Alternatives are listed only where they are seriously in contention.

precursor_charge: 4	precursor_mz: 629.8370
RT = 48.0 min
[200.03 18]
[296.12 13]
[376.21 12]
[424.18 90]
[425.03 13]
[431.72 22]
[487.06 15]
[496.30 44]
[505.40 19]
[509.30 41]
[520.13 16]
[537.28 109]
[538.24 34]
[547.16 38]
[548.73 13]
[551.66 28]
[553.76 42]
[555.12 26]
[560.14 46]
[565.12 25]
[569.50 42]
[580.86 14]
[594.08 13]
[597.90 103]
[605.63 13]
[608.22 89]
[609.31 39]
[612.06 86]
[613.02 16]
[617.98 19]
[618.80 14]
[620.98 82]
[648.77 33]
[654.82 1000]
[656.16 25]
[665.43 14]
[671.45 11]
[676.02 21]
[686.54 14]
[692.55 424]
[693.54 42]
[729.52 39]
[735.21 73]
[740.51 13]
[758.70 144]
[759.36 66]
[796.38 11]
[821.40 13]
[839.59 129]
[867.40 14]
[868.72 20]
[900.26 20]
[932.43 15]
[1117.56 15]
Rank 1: ELAQIAGRPTEDEDEK[+229.1629]EK[+229.1629] [99%]
Molecular formula: C101[13C]8H180N26[15N]2O39
Theoretical neutral mass: 2515.3172 Da
Error: +0.7 ppm
Share of listed intensity explained: 70%
Cleavages seen: 10 of 17
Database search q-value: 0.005
Order not fixed by the main ion series: E1-L2, A6-G7, P9-E11, D12-E13, K16-K18
Peak annotations:
ion	m/z
y3(2+)	431.72
y4(2+)	496.30
y5(2+)	553.76
y7(2+)	676.02
y10(3+)	560.14
y11(3+)	612.06
y13(3+)	654.82
y14(3+)	692.55
y15(3+)	735.21
y16(3+)	758.70
b5	555.12
b4-18	424.18
b5-18	537.28
b6-18	608.22
y10(2+) or b8	839.59
b4-18+i	425.03

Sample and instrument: The biological material was derived from Homo sapiens. Experimental condition: strain: SH-SY5Y; material: cell lysate; extract: streptavidin enrichment of probe-labelled proteins. Digestion protease: trypsin. Data were collected with CID fragmentation on Orbitrap Fusion Lumos. Expect fragment mass errors of up to 0.5 m/z.